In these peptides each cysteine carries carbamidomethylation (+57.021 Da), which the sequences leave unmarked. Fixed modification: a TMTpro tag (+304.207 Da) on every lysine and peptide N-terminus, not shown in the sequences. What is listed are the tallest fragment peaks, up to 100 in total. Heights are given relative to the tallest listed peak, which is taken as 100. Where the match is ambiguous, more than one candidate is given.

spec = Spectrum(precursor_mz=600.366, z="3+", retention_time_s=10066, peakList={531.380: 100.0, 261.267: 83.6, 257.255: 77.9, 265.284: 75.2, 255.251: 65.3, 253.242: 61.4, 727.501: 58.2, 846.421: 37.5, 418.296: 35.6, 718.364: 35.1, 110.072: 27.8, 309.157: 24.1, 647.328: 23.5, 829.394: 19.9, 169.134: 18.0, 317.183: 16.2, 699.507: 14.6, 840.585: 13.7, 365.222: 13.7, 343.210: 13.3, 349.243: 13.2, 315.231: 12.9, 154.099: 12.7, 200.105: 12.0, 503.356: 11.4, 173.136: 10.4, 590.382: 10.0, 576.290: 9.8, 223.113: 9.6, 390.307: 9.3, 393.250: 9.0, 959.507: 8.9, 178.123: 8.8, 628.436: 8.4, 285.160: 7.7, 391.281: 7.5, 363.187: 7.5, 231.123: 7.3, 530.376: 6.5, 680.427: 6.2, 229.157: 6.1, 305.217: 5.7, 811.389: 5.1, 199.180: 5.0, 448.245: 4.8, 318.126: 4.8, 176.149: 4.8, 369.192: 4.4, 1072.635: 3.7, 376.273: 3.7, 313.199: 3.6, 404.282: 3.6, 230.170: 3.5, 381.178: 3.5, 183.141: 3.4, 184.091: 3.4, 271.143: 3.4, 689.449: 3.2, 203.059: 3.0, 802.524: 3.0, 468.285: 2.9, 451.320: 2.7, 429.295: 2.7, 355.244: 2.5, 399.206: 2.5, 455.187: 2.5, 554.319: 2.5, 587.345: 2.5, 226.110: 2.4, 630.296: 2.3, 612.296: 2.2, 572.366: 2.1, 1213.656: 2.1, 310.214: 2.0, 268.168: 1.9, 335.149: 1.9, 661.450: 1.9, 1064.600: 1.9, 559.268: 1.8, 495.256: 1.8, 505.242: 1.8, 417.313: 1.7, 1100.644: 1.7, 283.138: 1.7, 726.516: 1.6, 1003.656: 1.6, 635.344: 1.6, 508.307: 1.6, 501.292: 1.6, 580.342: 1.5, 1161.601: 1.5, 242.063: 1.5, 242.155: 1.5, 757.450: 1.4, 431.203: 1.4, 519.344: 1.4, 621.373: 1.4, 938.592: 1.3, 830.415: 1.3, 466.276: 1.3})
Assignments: 335.15 (y2) | 576.29 (y4) | 647.33 (y5) | 718.36 (y6) | 846.42 (y7) | 959.51 (y8) | 418.30 (b1) | 531.38 (b2) | 628.44 (b3) | 727.50 (b4) | 840.59 (b5) | 318.13 (y2-NH3) | 431.20 (y3-NH3) | 559.27 (y4-NH3) | 630.30 (y5-NH3) | 829.39 (y7-NH3) | 699.51 (a4) | 310.21 (LPV internal)
Plausible peptides:
1. LLPVLIQAAQLCR, very high, 99%
Chemical formula: C75[13C]7H144N20[15N]2O20S; Theoretical neutral mass: 1798.0824 Da; Explained intensity: 33%; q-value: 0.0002; Residues whose order the peaks leave open: Q10-L11, C12-R13

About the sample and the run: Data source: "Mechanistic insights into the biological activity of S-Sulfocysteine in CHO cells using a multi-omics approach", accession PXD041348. Origin (species): Cricetulus griseus. Sample conditions: run type: fraction series; strain: CHO-K1 GS; material: cells; extract: tryptic peptides, high pH reversed-phase fraction; fraction: fraction 4. Proteins were digested with trypsin. Data were collected on timsTOF Pro.